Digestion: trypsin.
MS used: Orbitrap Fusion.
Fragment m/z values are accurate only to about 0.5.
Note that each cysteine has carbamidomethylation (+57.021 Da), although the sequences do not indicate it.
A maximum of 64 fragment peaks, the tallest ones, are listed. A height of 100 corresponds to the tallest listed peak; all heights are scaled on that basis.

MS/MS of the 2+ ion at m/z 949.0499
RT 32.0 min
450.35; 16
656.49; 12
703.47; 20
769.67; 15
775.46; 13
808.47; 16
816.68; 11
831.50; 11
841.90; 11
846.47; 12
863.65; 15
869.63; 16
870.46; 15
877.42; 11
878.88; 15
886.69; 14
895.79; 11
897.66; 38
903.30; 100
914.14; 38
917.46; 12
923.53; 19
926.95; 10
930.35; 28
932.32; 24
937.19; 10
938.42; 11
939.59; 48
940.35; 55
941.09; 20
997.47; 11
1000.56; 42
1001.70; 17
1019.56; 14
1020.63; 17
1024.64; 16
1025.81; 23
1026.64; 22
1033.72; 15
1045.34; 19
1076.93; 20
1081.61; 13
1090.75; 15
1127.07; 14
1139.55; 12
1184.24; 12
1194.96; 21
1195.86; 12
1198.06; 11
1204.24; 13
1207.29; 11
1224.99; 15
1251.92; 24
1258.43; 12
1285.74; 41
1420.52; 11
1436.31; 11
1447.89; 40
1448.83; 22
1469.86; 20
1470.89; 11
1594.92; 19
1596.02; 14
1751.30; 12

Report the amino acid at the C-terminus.
Lysine, i.e. K.

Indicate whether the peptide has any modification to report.
No modifications to list.

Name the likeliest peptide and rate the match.
NTLVALREPSLGPVFGVK, firm

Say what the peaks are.
y4 at 450.35, y7 at 703.47, y8 at 816.68, a8 at 869.63, b8 at 897.66, parent-H2O(2+) at 940.35, y10 at 1000.56, y10 iso1 at 1001.70, b10 at 1081.61, y12 at 1285.74, b14 at 1447.89, b14 iso1 at 1448.83, y14 at 1469.86, y14 iso1 at 1470.89, b15 at 1594.92, b15 iso1 at 1596.02

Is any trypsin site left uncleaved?
Cleavage did not occur after R7; the total is 1.

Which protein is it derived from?
Formate--tetrahydrofolate ligase (fhs, A0AAC9QSG9), residues 89 to 106.

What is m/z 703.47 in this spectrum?
The peak at m/z 703.47 belongs to y7, i.e. the last 7 residues (GPVFGVK), charge 1+.